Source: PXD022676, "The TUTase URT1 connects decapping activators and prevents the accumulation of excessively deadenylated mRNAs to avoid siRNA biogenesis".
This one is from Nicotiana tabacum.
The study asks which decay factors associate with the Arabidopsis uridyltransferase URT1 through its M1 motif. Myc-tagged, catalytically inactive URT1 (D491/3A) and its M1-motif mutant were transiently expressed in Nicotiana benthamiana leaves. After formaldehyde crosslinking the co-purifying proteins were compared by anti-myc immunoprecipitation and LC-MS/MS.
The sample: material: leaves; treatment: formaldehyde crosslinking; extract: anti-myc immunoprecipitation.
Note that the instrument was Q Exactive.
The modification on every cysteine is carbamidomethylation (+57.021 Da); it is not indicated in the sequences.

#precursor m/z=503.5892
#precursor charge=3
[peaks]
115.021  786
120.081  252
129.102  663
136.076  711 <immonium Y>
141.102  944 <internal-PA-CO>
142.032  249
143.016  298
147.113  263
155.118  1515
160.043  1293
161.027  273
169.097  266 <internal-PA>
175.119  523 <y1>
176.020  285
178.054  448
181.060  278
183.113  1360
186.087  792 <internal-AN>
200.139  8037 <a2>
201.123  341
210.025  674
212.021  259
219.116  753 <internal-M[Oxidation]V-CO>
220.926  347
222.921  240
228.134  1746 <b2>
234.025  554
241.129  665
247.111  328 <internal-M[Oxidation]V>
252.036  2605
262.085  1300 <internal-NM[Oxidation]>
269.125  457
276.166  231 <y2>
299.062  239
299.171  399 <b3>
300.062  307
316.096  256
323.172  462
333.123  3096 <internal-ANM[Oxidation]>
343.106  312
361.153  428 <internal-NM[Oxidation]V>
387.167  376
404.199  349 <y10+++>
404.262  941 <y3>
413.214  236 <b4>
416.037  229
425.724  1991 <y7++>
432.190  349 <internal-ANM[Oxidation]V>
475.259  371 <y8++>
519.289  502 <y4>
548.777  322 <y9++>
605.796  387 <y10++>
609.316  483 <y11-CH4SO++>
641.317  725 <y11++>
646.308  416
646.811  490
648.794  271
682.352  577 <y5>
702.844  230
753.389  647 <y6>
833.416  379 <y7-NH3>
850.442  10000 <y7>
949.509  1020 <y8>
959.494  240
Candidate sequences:
#1 NIANM[Oxidation]VPAYDKTR 99%
Modifications: oxidation on M5; Chemical formula: C64H105N19O21S; Calculated mass: 1507.7453 Da; Precursor error: +0.3 ppm; Explained intensity: 68%; Organism: Nicotiana tabacum; Observed mass: 1507.746 Da; Residues whose order the peaks leave open: N1-I2